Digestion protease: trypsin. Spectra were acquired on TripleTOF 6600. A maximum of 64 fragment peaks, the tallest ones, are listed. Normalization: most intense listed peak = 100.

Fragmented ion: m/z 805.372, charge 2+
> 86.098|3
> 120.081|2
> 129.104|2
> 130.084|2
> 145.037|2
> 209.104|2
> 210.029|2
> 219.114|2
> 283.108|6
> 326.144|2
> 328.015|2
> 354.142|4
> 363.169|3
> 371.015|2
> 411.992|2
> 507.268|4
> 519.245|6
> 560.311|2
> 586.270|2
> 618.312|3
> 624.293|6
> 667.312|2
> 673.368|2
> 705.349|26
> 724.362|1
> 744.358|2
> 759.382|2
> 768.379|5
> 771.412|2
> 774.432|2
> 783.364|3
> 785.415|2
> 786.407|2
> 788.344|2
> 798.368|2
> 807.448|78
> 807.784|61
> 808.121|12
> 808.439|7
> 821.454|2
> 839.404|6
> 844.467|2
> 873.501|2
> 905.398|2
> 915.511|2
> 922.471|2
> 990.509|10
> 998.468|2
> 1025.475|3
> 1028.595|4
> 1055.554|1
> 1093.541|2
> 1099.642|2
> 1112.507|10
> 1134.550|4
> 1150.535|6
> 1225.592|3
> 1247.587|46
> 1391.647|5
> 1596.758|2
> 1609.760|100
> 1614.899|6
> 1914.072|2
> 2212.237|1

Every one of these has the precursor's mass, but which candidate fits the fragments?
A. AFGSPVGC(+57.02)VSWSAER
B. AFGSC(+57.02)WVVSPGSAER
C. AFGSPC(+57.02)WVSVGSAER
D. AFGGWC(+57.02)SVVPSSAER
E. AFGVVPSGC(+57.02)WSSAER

Candidate C: AFGSPC(+57.02)WVSVGSAER. Matched b and y ions: 6 for A, 6 for B, 11 for C, 4 for D and 2 for E.

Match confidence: 0.99
Ions assigned:
1247.59 y11
705.35 y7
990.51 y9
1150.54 y10
519.25 y5
624.29 y11++
1391.65 y13
618.31 y6
363.17 b4
219.11 b2
120.08 imm F
905.40 b8
786.41 y8-H2O